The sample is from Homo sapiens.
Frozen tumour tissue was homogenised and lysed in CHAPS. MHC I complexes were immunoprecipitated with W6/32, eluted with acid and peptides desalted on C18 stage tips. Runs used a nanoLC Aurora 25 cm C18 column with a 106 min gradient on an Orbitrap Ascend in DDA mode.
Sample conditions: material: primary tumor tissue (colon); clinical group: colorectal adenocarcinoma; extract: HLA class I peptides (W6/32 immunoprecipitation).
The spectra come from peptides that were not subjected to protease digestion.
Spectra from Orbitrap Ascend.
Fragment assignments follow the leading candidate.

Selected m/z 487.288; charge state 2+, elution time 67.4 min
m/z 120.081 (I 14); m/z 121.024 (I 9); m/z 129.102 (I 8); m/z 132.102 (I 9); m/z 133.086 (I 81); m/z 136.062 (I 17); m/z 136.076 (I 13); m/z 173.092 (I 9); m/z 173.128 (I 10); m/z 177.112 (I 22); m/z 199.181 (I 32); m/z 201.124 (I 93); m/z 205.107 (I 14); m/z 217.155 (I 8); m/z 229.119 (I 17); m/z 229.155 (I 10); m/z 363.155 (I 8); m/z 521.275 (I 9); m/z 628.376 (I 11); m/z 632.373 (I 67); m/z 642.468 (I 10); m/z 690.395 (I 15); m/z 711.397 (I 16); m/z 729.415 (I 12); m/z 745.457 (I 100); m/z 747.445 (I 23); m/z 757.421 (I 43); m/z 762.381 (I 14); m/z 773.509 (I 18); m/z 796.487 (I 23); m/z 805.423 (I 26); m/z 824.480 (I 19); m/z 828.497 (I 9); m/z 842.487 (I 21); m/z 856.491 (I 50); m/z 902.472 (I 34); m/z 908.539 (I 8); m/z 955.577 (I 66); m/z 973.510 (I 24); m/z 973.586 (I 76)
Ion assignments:
m/z 745.46: y7
m/z 201.12: a2
m/z 632.37: y6
m/z 856.49: b8
m/z 757.42: b7
m/z 229.12: b2
m/z 828.50: a8
m/z 217.16: y2
Interpretation: DLISRTAVV
ID confidence: high
PTMs: none
Molecular formula: C42H76N12O14
Calculated mass: 972.5604 Da
Intensity explained: 36%
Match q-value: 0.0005
Species: Homo sapiens
Neutral mass: 972.561 Da